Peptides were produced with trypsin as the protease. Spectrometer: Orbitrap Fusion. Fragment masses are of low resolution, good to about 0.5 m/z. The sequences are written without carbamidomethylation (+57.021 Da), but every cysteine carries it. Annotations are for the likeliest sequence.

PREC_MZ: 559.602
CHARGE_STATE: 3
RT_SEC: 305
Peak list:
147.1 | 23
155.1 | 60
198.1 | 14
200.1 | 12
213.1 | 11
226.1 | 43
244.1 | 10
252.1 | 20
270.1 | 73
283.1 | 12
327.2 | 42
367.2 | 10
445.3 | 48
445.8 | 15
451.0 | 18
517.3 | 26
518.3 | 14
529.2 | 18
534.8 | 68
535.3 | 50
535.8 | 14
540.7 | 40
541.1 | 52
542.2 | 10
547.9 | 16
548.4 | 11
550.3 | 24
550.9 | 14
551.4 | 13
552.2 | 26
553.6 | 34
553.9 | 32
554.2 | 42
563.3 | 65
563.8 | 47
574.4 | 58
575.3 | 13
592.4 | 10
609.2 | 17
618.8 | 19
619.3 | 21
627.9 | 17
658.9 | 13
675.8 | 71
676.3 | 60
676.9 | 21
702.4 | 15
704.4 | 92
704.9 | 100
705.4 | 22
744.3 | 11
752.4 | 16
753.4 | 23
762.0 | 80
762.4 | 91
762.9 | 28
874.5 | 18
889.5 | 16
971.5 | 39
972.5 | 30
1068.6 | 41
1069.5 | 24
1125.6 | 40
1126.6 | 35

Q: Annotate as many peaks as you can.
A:
147.1 → y1
517.3 → y5
574.4 → y6
702.4 → y7
874.5 → y9
971.5 → y10
1068.6 → y11
534.8 → y11 2+
1125.6 → y12
563.3 → y12 2+
675.8 → y14 2+
451.0 → y14 3+
704.4 → y15 2+
762.0 → y16 2+
540.7 → y17 3+
155.1 → b2
270.1 → b3
327.2 → b4
552.2 → b6
609.2 → b7
244.1 → y2-H2O
252.1 → b3-H2O
592.4 → b7-NH3
553.6 → precursor-H2O 3+
575.3 → y6 M+1
972.5 → y10 M+1
1069.5 → y11 M+1
1126.6 → y12 M+1

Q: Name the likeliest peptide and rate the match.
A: GPDGPQGPPGDKGPTGDK, 99%

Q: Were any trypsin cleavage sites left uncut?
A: 1; cleavage was missed after K12.

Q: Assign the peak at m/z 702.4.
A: The ion at m/z 702.4 is y7, corresponding to the last 7 residues (KGPTGDK), charge 1+.

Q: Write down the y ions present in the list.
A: y1, y5, y6, y7, y9, y10, y11, y12, y14, y15, y16 and y17.

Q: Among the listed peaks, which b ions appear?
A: b2, b3, b4, b6 and b7.